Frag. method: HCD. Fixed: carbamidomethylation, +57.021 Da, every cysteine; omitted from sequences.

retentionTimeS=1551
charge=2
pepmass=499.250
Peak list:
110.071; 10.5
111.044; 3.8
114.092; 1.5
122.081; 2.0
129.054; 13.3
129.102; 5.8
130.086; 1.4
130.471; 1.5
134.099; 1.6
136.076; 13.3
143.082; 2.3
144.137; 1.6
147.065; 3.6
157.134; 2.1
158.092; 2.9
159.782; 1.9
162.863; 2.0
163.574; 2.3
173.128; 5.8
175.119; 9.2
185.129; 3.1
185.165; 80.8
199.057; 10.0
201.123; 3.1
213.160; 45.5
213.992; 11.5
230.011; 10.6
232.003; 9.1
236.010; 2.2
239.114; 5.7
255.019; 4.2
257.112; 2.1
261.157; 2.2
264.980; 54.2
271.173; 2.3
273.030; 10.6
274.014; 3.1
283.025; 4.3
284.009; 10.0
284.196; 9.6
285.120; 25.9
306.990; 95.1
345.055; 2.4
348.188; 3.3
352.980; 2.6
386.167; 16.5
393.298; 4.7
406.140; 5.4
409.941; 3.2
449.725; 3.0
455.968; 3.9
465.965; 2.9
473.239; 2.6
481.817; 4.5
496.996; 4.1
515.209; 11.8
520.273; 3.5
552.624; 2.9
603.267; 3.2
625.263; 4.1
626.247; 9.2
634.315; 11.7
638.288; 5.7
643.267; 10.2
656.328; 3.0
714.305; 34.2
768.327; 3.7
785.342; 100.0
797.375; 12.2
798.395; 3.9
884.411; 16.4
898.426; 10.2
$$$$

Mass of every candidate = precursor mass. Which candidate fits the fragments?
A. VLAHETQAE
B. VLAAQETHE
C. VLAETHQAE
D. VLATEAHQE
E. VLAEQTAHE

B
Number of matched b and y ions: 6 for A, 9 for B, 6 for C, 6 for D and 7 for E.

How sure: secure, 99%
Interpreted peaks: 110.071 [H immonium] | 143.082 [internal AA] | 157.134 [internal LA-28] | 185.129 [internal LA] | 185.165 [a2] | 213.160 [b2] | 239.114 [internal TH] | 284.196 [b3] | 285.120 [y2] | 386.167 [y3] | 515.209 [y4] | 625.263 [y5-18] | 626.247 [y5-17] | 643.267 [y5] | 714.305 [y6] | 785.342 [y7] | 898.426 [y8]